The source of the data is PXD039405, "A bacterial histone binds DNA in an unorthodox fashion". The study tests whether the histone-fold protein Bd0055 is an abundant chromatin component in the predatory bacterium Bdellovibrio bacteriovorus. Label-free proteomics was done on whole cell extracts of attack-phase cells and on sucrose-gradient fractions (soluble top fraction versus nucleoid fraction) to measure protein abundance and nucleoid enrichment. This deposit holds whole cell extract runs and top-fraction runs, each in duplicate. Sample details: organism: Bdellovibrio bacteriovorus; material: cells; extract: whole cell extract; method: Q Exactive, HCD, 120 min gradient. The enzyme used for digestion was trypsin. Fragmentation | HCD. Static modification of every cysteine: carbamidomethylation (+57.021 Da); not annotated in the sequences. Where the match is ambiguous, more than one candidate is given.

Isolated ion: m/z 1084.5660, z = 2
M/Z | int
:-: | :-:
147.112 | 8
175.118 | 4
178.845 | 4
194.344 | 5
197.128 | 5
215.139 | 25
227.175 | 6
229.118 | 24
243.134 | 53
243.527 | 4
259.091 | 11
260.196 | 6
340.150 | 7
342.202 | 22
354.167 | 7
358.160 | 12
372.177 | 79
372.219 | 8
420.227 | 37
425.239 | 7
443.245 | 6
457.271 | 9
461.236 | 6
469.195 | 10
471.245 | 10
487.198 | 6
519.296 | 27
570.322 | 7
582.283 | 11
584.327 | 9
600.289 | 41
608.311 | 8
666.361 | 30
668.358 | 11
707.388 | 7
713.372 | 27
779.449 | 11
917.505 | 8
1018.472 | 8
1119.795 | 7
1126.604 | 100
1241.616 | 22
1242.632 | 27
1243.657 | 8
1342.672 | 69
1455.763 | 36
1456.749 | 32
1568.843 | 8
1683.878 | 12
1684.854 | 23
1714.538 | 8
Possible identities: {"LEEIDLLTDPSYLFVCLK": "almost certain"}
PTMs: only the fixed ones; Elemental formula: C100H158N20O31S; Calculated mass: 2167.1123 Da; Matched intensity: 76%; Cleavages seen: 14 of 17; Precursor neutral mass: 2167.117 Da
Annotation: y(1)+ at 147.112 | a(2)+ at 215.139 | int(LL) at 227.175 | int(ID) at 229.118 | b(2)+ at 243.134 | int(EE) at 259.091 | y(2)+ at 260.196 | int(EID-H2O) at 340.150 | int(IDL) at 342.202 | b(3)-H2O+ at 354.167 | int(EID) at 358.160 | b(3)+ at 372.177 | y(3)+ at 420.227 | int(PSYL) at 461.236 | int(EIDL) at 471.245 | y(4)+ at 519.296 | b(5)-H2O+ at 582.283 | b(5)+ at 600.289 | int(PSYLF) at 608.311 | y(5)+ at 666.361 | b(6)+ at 713.372 | y(6)+ at 779.449 | y(9)+ at 1126.604 | y(10)+ at 1241.616 | y(11)+ at 1342.672 | y(12)+ at 1455.763 | y(13)+ at 1568.843 | y(14)+ at 1683.878